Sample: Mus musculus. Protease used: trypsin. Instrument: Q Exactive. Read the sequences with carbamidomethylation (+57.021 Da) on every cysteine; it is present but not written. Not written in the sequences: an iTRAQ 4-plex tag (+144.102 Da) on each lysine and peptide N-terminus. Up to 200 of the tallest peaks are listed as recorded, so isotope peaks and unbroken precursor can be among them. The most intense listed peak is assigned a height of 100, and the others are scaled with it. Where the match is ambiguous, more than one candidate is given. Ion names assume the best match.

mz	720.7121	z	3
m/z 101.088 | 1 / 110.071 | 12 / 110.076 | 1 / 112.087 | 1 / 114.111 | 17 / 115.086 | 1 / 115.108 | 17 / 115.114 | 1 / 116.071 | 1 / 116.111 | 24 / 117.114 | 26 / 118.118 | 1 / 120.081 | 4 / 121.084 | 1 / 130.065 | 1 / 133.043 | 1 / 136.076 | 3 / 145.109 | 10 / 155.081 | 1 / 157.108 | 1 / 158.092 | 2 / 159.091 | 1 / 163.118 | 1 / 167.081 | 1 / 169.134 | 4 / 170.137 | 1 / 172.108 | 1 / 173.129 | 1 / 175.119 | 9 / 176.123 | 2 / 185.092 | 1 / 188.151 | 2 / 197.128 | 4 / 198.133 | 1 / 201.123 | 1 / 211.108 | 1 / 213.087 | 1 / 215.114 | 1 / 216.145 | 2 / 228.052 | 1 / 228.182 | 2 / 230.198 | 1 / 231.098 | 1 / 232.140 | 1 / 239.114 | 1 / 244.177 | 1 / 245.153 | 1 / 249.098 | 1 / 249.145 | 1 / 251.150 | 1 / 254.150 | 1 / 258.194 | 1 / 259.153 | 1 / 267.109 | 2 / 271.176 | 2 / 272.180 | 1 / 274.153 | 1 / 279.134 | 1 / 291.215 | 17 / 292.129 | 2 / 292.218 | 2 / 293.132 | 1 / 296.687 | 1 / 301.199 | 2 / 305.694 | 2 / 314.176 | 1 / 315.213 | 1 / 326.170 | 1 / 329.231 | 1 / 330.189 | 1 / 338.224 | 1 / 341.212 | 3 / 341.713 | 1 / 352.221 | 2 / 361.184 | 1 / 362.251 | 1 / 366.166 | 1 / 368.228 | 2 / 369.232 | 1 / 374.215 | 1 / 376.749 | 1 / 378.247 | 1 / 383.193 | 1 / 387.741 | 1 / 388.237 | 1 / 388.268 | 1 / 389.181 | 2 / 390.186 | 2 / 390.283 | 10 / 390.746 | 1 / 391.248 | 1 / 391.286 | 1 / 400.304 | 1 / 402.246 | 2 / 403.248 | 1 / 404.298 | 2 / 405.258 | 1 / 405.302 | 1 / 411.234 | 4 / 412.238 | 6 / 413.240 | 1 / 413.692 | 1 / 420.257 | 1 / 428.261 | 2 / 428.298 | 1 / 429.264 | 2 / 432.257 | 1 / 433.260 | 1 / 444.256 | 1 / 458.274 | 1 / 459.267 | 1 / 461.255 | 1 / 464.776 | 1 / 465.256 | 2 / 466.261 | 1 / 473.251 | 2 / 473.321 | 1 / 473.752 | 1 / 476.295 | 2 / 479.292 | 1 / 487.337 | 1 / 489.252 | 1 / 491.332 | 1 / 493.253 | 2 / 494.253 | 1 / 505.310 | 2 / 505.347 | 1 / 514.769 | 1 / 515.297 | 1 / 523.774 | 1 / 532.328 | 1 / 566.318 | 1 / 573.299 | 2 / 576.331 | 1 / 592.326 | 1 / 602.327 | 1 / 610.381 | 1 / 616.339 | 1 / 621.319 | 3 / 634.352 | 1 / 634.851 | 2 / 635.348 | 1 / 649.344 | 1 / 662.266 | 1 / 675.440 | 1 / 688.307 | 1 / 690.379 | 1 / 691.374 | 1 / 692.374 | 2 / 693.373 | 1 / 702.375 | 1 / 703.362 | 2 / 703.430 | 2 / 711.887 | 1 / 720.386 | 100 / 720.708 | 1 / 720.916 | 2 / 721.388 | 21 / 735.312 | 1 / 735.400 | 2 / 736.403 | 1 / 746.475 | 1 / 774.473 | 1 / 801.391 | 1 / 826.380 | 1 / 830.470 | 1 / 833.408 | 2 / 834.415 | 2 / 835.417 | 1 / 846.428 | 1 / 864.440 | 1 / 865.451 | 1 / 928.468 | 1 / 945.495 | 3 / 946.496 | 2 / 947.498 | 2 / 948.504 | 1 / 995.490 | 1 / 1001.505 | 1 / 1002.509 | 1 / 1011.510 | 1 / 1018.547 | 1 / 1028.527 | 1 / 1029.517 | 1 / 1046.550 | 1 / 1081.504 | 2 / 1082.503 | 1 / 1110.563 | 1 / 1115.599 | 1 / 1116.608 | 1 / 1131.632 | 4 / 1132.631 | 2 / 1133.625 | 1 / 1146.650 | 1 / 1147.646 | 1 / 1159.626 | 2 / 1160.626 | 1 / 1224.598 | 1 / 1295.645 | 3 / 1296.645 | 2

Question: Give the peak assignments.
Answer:
m/z 117.114: reporter ion
m/z 116.111: reporter ion
m/z 291.215: y1
m/z 115.108: reporter ion
m/z 114.111: reporter ion
m/z 110.071: imm(H)
m/z 390.283: y2
m/z 145.109: intact tag
m/z 1131.632: a9
m/z 945.495: b7
m/z 473.251: b7^2+
m/z 1159.626: b9
m/z 735.400: y5
m/z 292.218: y1 M+1
m/z 946.496: b7 M+1
m/z 505.310: y3
m/z 1132.631: a9 M+1
m/z 428.298: b3
m/z 230.198: a1
m/z 1046.550: b8
m/z 864.440: y6
m/z 258.194: b1
m/z 115.114: reporter ion
m/z 112.087: imm(R-NH3)
m/z 1160.626: b9 M+1
m/z 846.428: y6-H2O
m/z 391.286: y2 M+1
m/z 801.391: y12^2+
m/z 118.118: reporter ion M+1
m/z 1029.517: b8-NH3
m/z 1028.527: b8-H2O
m/z 634.352: y4
m/z 1002.509: y7 M+1
m/z 473.752: b7^2+ M+1
m/z 1001.505: y7
m/z 720.708: p^3+
m/z 514.769: b8-H2O^2+
m/z 1133.625: a9 M+2
m/z 865.451: y6 M+1
m/z 928.468: b7-NH3
m/z 315.213: b2
m/z 1018.547: a8
m/z 830.470: b6
m/z 400.304: a3
m/z 736.403: y5 M+1
m/z 616.339: y4-H2O
m/z 523.774: b8^2+

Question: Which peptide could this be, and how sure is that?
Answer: LGLMRDDTLHETEDVK
Certainty: confident

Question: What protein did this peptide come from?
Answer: Cytochrome b-c1 complex subunit 7 (Uqcrb, Q9D855), residues 30 to 45.